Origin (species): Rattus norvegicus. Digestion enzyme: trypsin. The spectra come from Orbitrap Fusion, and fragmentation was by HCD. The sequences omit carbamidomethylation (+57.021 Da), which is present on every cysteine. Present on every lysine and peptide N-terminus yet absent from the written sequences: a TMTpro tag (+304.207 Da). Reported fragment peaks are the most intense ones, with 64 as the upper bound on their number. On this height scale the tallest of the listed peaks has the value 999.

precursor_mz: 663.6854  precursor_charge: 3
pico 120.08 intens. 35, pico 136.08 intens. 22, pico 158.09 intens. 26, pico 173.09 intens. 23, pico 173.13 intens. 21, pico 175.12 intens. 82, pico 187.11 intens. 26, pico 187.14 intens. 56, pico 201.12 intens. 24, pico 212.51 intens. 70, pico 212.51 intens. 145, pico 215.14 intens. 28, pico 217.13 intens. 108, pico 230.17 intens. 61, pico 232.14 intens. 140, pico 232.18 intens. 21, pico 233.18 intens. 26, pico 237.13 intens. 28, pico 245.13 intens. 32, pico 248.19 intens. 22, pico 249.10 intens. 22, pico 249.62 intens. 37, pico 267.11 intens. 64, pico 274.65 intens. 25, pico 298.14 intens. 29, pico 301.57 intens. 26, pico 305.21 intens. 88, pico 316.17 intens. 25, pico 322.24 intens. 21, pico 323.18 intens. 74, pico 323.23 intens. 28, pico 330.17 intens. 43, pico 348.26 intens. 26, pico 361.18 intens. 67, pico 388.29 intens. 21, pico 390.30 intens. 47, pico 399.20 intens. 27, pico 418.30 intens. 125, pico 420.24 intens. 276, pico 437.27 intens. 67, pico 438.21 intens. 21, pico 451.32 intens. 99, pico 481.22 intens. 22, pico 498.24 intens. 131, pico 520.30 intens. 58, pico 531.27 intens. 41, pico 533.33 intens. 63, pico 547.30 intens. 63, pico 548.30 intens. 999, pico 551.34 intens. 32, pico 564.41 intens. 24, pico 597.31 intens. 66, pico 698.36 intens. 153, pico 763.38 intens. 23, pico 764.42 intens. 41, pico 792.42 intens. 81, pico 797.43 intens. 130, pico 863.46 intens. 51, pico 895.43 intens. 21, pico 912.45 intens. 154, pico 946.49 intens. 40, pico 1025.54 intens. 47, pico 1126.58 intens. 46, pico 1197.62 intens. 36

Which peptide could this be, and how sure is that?
DQPFATLDVTVHEGR, near certain

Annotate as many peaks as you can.
120.08,immonium F
158.09,y1-NH3
173.09,AT internal
173.13,VT-CO internal
175.12,y1
187.14,TL-CO internal
201.12,VT internal
215.14,TL internal
217.13,PF-CO internal
232.14,y2
237.13,VH internal
245.13,PF internal
249.10,HE-H2O internal
249.62,y4++
267.11,HE internal
305.21,whole tag
316.17,PFA internal
330.17,TLD internal
361.18,y3
420.24,b1
481.22,y4-NH3
498.24,y4
520.30,a2
531.27,b2-NH3
548.30,b2
597.31,y5
698.36,y6
764.42,a4
792.42,b4
797.43,y7
863.46,b5
895.43,y8-NH3
912.45,y8
946.49,b6-H2O
1025.54,y9
1126.58,y10
1197.62,y11

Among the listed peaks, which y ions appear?
y1, y2, y3, y4, y5, y6, y7, y8, y9, y10 and y11.